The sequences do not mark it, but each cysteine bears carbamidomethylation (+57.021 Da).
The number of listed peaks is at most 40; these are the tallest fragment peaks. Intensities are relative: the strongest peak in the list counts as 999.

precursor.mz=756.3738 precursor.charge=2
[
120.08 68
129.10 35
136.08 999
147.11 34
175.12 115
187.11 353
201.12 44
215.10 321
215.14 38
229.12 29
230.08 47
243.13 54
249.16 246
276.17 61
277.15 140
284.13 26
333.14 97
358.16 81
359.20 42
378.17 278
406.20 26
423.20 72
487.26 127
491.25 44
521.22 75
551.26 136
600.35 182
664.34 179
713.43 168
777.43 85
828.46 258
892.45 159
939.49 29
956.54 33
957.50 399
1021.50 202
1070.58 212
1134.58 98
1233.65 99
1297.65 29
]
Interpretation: DVYLEDILQM[Oxidation]TR
Probability: 0.99
Chemical formula: C65H106N16O23S
Explained intensity: 94%
Cleavages seen: 10 of 11
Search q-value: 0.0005
Observed mass: 1510.733 Da
Fragment annotation: imm(Y) (136.08), y_1+ (175.12), a_2+ (187.11), int DI-CO (201.12), b_2+ (215.10), int LE-CO (215.14), int DI (229.12), int LE (243.13), int YL-CO (249.16), y_2+ (276.17), int YL (277.15), int LED (358.16), y_3-CH4SO+ (359.20), b_3+ (378.17), int YLE (406.20), y_3+ (423.20), y_4-CH4SO+ (487.26), b_4+ (491.25), int YLED (521.22), y_4+ (551.26), y_5-CH4SO+ (600.35), y_5+ (664.34), y_6-CH4SO+ (713.43), y_6+ (777.43), y_7-CH4SO+ (828.46), y_7+ (892.45), y_8-CH4SO+ (957.50), y_8+ (1021.50), y_9-CH4SO+ (1070.58), y_9+ (1134.58), y_10-CH4SO+ (1233.65), y_10+ (1297.65)

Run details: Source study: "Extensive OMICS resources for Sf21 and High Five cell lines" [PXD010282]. Organisms in this study: Spodoptera frugiperda and Trichoplusia ni. The peptides come from proteins digested with trypsin. Peaks come from MaxQuant's processed lists, in which most multiply charged fragments are given as 1+.